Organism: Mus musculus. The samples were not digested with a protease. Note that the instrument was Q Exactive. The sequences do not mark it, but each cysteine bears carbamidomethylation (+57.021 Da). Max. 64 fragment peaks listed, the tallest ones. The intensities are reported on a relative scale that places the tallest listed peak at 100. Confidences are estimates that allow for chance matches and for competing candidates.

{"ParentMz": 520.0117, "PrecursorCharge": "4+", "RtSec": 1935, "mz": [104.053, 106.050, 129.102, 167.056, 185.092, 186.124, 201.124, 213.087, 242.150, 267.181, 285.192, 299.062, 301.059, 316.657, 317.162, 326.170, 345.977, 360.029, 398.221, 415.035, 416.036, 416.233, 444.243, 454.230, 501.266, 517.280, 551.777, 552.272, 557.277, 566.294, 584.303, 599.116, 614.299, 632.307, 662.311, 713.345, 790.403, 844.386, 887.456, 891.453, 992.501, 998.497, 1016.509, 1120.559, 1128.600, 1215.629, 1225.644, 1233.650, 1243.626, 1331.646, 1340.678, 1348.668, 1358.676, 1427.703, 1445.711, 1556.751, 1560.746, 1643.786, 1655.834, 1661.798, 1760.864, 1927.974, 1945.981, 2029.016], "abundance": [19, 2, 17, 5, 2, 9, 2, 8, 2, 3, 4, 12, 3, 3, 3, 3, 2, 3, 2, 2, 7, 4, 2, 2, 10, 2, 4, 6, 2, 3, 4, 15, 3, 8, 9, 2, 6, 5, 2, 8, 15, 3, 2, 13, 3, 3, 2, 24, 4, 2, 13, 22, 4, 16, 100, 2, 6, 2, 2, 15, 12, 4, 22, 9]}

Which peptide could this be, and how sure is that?
MGKVTDPDIQTTKGRDLDS
Estimated confidence: 99%

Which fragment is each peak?
y13+ at 1445.711; y11+ at 1233.650; y12+ at 1348.668; y18+ at 1945.981; imm(M) at 104.053; y13-H2O+ at 1427.703; y9+ at 992.501; y15+ at 1661.798; y10+ at 1120.559; y16+ at 1760.864; internal-GK at 186.124; y6+ at 662.311; internal-DP at 213.087; b6+ at 632.307; y8+ at 891.453; y7+ at 790.403; y10-NH3++ at 552.272; y14+ at 1560.746; b8+ at 844.386; y18-H2O+ at 1927.974; y10-H2O++ at 551.777; internal-GKV at 285.192; b4+ at 416.233; b6++ at 316.657; b3+ at 317.162; b6-H2O+ at 614.299; internal-PDI at 326.170; y11-H2O+ at 1215.629; b5+ at 517.280; internal-VT at 201.124; y1+ at 106.050; internal-DP-CO at 185.092; y12-NH3+ at 1331.646; internal-PDIQ at 454.230; internal-KVTD at 444.243; b4-H2O+ at 398.221; y15-H2O+ at 1643.786; internal-IQ at 242.150

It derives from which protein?
Serpin I2 (Serpini2, Q9JK88), residues 386 to 404.

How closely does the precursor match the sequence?
+0.9 ppm, based on a calculated m/z of 520.0112.

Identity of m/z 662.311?
m/z 662.311 corresponds to y6+, i.e. the last 6 residues (GRDLDS), charge 1+.